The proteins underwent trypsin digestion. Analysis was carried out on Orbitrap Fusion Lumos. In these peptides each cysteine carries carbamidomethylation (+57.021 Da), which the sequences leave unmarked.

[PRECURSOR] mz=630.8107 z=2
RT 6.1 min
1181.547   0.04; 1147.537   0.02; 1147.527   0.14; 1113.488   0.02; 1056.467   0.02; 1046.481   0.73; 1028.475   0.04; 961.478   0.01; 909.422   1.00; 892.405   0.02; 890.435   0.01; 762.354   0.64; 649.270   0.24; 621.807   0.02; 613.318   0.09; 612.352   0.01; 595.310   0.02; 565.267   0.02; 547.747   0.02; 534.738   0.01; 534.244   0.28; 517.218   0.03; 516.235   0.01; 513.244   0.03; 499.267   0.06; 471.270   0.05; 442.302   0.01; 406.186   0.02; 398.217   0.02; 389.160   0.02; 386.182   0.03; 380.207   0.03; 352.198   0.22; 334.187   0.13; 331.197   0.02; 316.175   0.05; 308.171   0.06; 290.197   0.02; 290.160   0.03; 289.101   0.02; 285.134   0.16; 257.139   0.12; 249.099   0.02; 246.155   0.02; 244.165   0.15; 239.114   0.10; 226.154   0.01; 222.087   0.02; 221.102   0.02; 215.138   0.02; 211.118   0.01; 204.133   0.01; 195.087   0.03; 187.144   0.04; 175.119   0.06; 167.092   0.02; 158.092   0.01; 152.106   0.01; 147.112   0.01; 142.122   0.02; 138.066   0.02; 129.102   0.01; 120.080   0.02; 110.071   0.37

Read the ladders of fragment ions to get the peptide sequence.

The neutral mass of the precursor (m/z 630.8107, 2+) is 1259.607 Da.

The y series goes from the C-terminus, and its starting value is water plus a proton (19.018):
y1 175.119: +156.101 = R
y2 246.155: +71.036 = A
y3 406.186: +160.031 = C(+57.02)
y4 534.244: +128.058 = Q
y5 649.270: +115.026 = D
y6 762.354: +113.084 = L/I
y7 909.422: +147.068 = F
y8 1046.481: +137.059 = H
y9 1147.527: +101.046 = T
Final y -> MH+: 113.09 = L/I

With a proton (1.007) as the starting point, the b ladder from the N-terminus reads:
b2 215.138: +214.131 = a gap, perhaps L/I + T
b3 352.198: +137.060 = H
b4 499.267: +147.069 = F
b5 612.352: +113.085 = L/I

The peptide comes out as LTHFLDQCAR, calculated mass 1259.608 Da. These steps cannot tell L from I.

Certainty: confident
Assigned peaks:
110.071: imm H
120.080: imm F
158.092: y1-NH3
175.119: y1
187.144: a2
211.118: internal TH-CO
215.138: b2
221.102: internal TH-H2O
239.114: internal TH
246.155: y2
257.139: internal HF-CO
285.134: internal HF
334.187: b3-H2O
352.198: b3
386.182: internal THF
389.160: y3-NH3
398.217: internal HFL
406.186: y3
471.270: a4
499.267: b4
513.244: internal HFLD
516.235: y4-H2O
517.218: y4-NH3
534.244: y4
565.267: y9-H2O^2
612.352: b5
621.807: precursor-H2O^2
649.270: y5
762.354: y6
909.422: y7
1028.475: y8-H2O
1046.481: y8
1147.527: y9